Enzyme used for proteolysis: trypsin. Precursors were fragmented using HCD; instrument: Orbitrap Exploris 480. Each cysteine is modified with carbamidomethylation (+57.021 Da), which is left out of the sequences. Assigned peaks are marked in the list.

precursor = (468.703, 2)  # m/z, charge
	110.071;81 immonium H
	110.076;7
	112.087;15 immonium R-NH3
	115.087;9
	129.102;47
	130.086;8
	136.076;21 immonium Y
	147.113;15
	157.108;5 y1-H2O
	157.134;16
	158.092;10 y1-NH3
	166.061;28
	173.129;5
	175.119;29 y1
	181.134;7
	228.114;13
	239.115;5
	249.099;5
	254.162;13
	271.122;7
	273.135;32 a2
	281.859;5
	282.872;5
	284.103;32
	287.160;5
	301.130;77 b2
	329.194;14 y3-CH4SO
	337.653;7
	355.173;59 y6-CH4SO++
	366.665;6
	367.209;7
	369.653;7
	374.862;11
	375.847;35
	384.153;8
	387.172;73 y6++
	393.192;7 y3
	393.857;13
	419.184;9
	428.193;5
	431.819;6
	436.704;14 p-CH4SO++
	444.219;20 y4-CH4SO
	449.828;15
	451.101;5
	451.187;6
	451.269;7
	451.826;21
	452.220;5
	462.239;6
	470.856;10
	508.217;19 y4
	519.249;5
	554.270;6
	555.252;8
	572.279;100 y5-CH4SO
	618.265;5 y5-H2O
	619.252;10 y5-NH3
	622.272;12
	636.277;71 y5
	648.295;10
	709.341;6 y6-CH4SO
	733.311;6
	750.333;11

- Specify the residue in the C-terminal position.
  Arginine, written R.

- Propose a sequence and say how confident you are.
  YHQDM(+15.99)AR
Match probability: 99%
Competing matches: none found